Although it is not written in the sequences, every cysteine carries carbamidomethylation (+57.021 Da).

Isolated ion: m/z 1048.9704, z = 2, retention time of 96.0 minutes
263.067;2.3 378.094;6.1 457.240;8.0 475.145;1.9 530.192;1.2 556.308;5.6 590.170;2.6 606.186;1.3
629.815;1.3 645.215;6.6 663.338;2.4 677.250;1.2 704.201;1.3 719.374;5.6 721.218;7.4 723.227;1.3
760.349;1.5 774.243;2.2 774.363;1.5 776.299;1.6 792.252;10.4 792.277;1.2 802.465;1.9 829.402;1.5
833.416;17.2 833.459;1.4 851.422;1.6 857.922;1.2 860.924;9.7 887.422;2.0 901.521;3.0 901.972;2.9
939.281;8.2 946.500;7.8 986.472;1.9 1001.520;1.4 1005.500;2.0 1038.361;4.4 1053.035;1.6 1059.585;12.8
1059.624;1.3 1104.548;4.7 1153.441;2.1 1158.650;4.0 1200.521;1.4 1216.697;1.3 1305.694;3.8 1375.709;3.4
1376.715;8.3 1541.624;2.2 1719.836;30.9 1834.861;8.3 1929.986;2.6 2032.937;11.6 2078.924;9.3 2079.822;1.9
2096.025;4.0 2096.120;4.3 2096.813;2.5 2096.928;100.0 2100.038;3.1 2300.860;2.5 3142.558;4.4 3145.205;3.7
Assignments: 457.240 -> y3, 556.308 -> y4, 719.374 -> y5, 833.416 -> y6, 946.500 -> y7, 1059.585 -> y8, 1158.650 -> y9, 1305.694 -> y10, 1376.715 -> y11, 1719.836 -> y14, 1834.861 -> y15, 263.067 -> b2, 378.094 -> b3, 475.145 -> b4, 590.170 -> b5, 721.218 -> b6, 792.252 -> b7, 939.281 -> b8, 1038.361 -> b9, 1541.624 -> b13, 851.422 -> y14-H2O 2+, 774.243 -> b7-H2O, 1200.521 -> b11-CH4SO, 2096.928 -> precursor
What it could be:
#1 DM(ox)DPDMAM(ox)VLINYVYFK, 0.99
Modified residues: oxidation on M2 and oxidation on M8
Error: -2.0 ppm
Precursor neutral mass: 2095.926 Da
Order not shown by the fragments: D1-M2, Y15-K17

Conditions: Proteins were cut into peptides with trypsin. Tandem mass spectra were obtained on timsTOF Pro.